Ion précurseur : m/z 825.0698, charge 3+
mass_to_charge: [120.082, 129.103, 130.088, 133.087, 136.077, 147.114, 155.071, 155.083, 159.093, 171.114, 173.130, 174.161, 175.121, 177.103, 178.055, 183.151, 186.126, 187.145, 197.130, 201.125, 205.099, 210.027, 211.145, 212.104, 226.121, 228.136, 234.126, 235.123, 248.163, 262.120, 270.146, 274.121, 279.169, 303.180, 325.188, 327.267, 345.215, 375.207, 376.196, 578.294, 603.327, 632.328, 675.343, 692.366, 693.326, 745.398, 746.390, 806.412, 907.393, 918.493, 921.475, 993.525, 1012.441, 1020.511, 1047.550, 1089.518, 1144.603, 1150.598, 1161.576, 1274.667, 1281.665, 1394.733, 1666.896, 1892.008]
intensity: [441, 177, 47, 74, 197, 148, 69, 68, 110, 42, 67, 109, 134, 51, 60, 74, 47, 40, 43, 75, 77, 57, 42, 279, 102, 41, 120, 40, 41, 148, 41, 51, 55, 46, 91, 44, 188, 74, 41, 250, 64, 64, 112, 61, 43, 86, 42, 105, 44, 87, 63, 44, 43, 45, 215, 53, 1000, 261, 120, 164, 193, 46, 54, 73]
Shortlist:
#1 FGGGGGGSGGTSSLIHPGALLDSQSTR (90%)
Mods: none | Chemical formula: C103H165N33O38 | Error: -4.8 ppm | Backbone bonds with an ion: 9 of 26 | Organism: Homo sapiens | Precursor neutral mass: 2472.188 Da | Order not shown by the fragments: F1-G2, G4-I15, G18-L20, S23-T26
Interpreted peaks: imm F at 120.08, int. PG at 155.08, int. SL-CO at 173.13, y1 at 175.12, a2 at 177.10, int. SL at 201.13, b2 at 205.10, int. PGA at 226.12, a3 at 234.13, int. HP at 235.12, b3 at 262.12, y5 at 578.29, y12-H2O++ at 632.33, y6 at 693.33, y7 at 806.41, y10 at 1047.55, y11 at 1144.60, y12 at 1281.67

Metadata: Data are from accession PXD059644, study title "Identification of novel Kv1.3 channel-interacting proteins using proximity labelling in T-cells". organism=Homo sapiens. Proximity-labelling proteomics to find proteins interacting with the Kv1.3 potassium channel in Jurkat T cells. TurboID was fused to the N or C terminus of Kv1.3, or to a C-terminal fusion lacking the PDZ-binding motif, and stably expressed. Biotinylated proteins (streptavidin pull-down) and whole-cell proteomes were compared with untransduced control cells (n=3 per group). Recorded for this sample: strain: Jurkat clone E6-1; material: cells; medium: RPMI-1640 with 10% FBS. The enzyme used for digestion was trypsin. MS used: Q Exactive. The peak lists were processed by MaxQuant, which moves fragments of known charge to their 1+ m/z.